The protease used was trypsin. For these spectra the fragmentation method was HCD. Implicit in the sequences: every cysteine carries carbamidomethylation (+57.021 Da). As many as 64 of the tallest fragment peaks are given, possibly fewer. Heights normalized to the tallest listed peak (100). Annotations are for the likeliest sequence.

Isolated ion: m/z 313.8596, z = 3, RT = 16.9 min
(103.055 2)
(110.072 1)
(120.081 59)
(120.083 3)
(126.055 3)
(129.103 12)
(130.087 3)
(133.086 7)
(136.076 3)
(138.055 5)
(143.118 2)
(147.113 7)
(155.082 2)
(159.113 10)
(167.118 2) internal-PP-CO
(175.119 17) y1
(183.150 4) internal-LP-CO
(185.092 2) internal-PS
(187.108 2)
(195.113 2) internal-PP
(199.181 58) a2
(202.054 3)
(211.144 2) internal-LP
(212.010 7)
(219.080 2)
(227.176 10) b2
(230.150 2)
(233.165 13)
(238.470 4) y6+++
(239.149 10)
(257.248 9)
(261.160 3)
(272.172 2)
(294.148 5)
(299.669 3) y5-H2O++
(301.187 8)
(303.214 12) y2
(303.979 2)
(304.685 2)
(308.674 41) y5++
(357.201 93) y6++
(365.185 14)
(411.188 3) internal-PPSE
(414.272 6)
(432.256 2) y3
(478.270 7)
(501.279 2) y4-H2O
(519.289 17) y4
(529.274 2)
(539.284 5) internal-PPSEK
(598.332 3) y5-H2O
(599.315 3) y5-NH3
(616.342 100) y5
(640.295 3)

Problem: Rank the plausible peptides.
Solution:
#1 LLPPSEKR (prob. 0.99)